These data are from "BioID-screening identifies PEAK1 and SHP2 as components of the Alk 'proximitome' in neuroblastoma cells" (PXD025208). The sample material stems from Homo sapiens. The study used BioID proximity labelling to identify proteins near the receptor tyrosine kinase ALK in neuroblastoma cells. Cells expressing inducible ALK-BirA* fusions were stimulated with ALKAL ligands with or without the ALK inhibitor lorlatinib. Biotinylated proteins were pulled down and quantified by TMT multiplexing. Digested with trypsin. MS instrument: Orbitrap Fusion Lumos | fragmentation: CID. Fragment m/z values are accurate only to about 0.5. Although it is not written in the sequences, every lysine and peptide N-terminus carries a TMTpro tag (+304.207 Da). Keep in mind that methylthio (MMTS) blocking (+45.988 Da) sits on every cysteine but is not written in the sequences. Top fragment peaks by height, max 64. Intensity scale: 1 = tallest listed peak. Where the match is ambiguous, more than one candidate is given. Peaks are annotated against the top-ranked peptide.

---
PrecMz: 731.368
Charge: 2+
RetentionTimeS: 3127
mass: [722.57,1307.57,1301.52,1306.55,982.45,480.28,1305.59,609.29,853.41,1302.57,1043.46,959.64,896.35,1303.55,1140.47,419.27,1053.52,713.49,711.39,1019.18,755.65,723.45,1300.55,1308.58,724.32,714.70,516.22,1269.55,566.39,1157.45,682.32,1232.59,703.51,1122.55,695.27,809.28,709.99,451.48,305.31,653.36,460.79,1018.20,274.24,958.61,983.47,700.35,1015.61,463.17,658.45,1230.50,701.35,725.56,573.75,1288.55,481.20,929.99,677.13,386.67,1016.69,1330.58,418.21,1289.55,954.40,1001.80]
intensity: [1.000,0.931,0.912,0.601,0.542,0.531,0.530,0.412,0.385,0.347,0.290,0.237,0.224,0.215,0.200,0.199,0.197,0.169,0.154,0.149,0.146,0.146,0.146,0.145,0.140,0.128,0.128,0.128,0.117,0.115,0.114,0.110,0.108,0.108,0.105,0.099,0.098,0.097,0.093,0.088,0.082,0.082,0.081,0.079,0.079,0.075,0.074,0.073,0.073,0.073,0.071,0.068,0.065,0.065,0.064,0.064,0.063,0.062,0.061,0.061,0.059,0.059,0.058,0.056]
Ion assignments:
mz,ion
480.28,y4
609.29,y5
305.31,y5^2
809.28,y7
896.35,y8
1043.46,y9
419.27,b1
566.39,b2
653.36,b3
853.41,b5
982.45,b6
1053.52,b7
1140.47,b8
463.17,y4-NH3
1122.55,b8-H2O
1269.55,b9-H2O
954.40,a6
722.57,p-H2O^2
481.20,y4 13C
983.47,b6 13C
Peptide: NFSAEEASFR [confident, 99%]
Mods: only the fixed ones
Chemical formula: C58[13C]7H97N15[15N]2O21
Theoretical neutral mass: 1460.7220 Da
Share of listed intensity explained: 40%
Backbone bonds with an ion: 7 of 9
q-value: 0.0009
Protein: Autophagy-related protein 2 homolog B (ATG2B, Q96BY7)
Residues: 1793-1802
Species: Homo sapiens